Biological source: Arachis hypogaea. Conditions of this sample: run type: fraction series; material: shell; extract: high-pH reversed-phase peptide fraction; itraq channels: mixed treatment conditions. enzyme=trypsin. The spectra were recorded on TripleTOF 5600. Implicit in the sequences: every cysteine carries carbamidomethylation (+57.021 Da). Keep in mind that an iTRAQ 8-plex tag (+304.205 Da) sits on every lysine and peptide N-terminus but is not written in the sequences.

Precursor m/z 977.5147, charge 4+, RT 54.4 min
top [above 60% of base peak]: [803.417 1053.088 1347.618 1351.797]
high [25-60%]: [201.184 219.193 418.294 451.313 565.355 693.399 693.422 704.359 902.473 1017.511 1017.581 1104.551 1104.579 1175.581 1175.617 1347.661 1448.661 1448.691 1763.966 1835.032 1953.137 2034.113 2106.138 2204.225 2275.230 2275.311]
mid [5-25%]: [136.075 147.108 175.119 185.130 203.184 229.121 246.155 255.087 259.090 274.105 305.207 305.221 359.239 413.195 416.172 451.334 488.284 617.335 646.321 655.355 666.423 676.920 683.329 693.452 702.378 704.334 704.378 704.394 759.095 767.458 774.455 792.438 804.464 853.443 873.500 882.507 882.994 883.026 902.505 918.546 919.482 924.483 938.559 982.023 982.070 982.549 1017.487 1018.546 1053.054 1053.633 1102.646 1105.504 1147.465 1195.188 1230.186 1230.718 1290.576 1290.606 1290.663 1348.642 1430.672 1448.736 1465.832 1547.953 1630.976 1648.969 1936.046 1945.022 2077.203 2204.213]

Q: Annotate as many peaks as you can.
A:
y1: 175.119
y2: 246.155
y3: 359.239
y4: 488.284
y5: 617.335
y6: 704.359
y7: 803.417
y8: 902.505
y9: 1017.511
y10: 1104.551
y11: 1175.581
y12: 1290.606
y13: 1347.618
y14: 1448.691
y20: 1945.022
b1: 418.294
b2: 565.355
b3: 693.422
b6: 1351.797
b8: 1547.953
b9: 1648.969
b10(2+): 882.507
b11: 1835.032
b12(2+): 982.070
b13: 2034.113
b13(2+): 1017.581
b14(2+): 1053.088
b15: 2204.225
b15(2+): 1102.646
b16: 2275.311
b18(2+): 1230.186
y14-H2O: 1430.672
b9-H2O: 1630.976
b10-H2O(2+): 873.500
int(EE): 259.090
int(TGD): 274.105

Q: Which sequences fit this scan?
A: LFQPEKPVTN(+0.98)AQAAVALATGDASDVVSEELAR (prob. 95%)

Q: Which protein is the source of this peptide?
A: SLH domain-containing protein (Ahy_B05g073956, A0A444YXI4), residues 613 to 644.

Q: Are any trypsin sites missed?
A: Missed sites: 0.

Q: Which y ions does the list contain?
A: y1, y2, y3, y4, y5, y6, y7, y8, y9, y10, y11, y12, y13, y14 and y20.

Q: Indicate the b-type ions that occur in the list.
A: b1, b2, b3, b6, b8, b9, b10, b11, b12, b13, b14, b15, b16 and b18.